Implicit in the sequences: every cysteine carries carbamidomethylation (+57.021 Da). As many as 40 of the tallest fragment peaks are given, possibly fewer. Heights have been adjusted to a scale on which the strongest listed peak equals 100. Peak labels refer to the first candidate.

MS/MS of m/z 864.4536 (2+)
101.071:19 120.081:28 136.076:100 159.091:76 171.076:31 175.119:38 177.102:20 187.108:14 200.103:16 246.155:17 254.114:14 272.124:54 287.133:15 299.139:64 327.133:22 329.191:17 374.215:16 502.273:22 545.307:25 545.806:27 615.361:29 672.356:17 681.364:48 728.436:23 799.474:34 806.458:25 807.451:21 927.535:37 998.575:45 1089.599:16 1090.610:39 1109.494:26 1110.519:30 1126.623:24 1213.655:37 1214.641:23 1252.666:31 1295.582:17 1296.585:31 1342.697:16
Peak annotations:
175.119 → y1 +R
246.155 → y2 +A
374.215 → y3 +Q
502.273 → y4 +Q
615.361 → y5 +L
728.436 → y6 +I
799.474 → y7 +A
927.535 → y8 +Q
998.575 → y9 +A
1126.623 → y10 +Q
1213.655 → y11 +S
1342.697 → y12 +E
187.108 → b2 +VS
287.133 → internal SAQ
101.071 → Q immonium
What it could be:
#1 VSAQESQAQAILQQAR, probability 99%
Elemental formula: C71H122N24O26 | Theoretical neutral mass: 1726.8962 Da | Explained intensity: 32% | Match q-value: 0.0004 | From protein: Collagen alpha-1(V) chain (COL5A1, P20908) | Observed mass: 1726.893 Da

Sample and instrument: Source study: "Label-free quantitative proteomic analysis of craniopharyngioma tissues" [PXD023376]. Organism of origin: Homo sapiens. Sample conditions: material: tumor tissue; clinical group: adamantinomatous craniopharyngioma. Cleavage enzyme: trypsin. Fragment spectra were generated by HCD and measured on Q Exactive Plus.